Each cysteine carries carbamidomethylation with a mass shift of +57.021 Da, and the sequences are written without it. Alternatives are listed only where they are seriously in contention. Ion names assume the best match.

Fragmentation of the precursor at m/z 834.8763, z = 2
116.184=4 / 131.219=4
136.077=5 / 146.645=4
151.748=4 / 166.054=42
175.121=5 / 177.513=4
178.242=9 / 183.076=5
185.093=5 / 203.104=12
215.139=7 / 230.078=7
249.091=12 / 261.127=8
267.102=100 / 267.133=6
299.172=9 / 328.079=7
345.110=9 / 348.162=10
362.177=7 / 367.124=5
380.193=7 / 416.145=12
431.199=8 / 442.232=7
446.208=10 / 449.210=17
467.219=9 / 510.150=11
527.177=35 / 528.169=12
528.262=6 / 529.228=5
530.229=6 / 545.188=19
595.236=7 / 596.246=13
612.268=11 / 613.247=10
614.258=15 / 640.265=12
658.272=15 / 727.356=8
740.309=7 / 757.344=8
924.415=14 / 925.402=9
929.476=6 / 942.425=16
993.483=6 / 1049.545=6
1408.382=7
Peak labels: y1+ 166.054; b2-H2O+ 183.076; y2-CH4SO+ 203.104; LT internal 215.139; DN internal 230.078; y2-H2O+ 249.091; IM(+15.99) internal 261.127; y2+ 267.102; NAI internal 299.172; IM(+15.99)S internal 348.162; y3-H2O+ 362.177; y3+ 380.193; ADND internal 416.145; NDIV internal 442.232; NAIM(+15.99) internal 446.208; y4-H2O+ 449.210; y4+ 467.219; b5-H2O+ 527.177; b5-NH3+ 528.169; b5+ 545.188; y5-H2O+ 596.246; y5+ 614.258; b6-H2O+ 640.265; b6+ 658.272; b7-NH3+ 740.309; b7+ 757.344; b9-H2O+ 924.415; b9-NH3+ 925.402; b9+ 942.425; y9-H2O+ 993.483
Best candidate: EADNDIVNAIM(+15.99)SLTM(+15.99)
Probability correct: 99%
Alternative assignments: none in contention
PTMs: oxidation on M11 and oxidation on M15
Monoisotopic mass: 1667.7382 Da
Precursor error: -0.1 ppm
Explained intensity: 74%
Cleavages seen: 9 of 14
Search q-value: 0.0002
Protein match: Nascent polypeptide-associated complex subunit alpha (icd-2, Q86S66)
Residues: 181-195
Protein's organism: Caenorhabditis elegans
Precursor neutral mass: 1667.738 Da
Order not shown by the fragments: E1-D5, N8-A9

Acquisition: Taxon: Caenorhabditis elegans. Sample conditions: material: whole body; genotype: wild type; treatment: Pseudomonas lurida MYb11; time: 12 h post L4 (young adult); medium: peptone-free medium plates. Proteins were subjected to digestion with trypsin. How were the spectra acquired? On Orbitrap Fusion Lumos, using HCD.